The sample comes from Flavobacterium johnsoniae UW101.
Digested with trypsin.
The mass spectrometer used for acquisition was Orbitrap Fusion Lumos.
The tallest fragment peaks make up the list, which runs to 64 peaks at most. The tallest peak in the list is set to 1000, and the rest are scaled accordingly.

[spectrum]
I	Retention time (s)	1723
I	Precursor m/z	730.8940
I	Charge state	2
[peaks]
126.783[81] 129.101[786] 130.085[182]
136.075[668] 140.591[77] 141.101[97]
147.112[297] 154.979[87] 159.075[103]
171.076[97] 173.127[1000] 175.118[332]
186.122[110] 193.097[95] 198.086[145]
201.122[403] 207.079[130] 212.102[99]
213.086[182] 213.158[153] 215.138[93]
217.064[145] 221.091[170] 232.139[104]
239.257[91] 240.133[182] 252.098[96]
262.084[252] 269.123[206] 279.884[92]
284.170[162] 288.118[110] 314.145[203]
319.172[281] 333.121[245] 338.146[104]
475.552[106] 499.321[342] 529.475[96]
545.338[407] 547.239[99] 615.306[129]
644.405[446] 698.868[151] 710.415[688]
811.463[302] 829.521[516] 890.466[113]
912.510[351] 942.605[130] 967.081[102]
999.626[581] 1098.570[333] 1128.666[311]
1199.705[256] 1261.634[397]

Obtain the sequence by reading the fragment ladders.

The precursor, m/z 730.8940 with charge state 2+, has neutral mass 1459.773 Da.

The y ions, taken from the C-terminus, build up from water plus a proton (19.018):
y1 175.118: +156.100 = R
y2 232.139: +57.021 = G
y3 319.172: +87.033 = S
y5 545.338: +226.166 = possibly L/I + L/I
y6 644.405: +99.067 = V
y7 829.521: +185.116 = K(+57.02)
y8 942.605: +113.084 = L/I
y9 999.626: +57.021 = G
y10 1128.666: +129.040 = E
y11 1199.705: +71.039 = A
Last y ion to MH+: 261.08 = a mass that would fit C(+57.02) + T, or M(+15.99) + N

b-ion series, N-terminus onward, starting at 1.007 (a proton):
b2 262.084: +261.077 = a mass that would fit C(+57.02) + T, or M(+15.99) + N
b3 333.121: +71.037 = A

That gives [261.077 Da]AEGLK[Carbamidomethyl]V[226.166 Da]SGR; these steps do not settle the rest. L = Leu or Ile.

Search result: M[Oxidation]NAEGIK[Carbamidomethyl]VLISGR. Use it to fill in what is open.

261.077: M[Oxidation]N, 261.078 by calculation
226.166: LI, 226.168 by calculation
Whole peptide: calculated 1459.782 Da, measured 1459.773.

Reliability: 90%
Annotated peaks: 175.118 y1 | 198.086 b2-CH4SO | 232.139 y2 | 262.084 b2 | 269.123 b3-CH4SO | 319.172 y3 | 333.121 b3 | 545.338 y5 | 644.405 y6 | 829.521 y7 | 942.605 y8 | 999.626 y9 | 1128.666 y10 | 1199.705 y11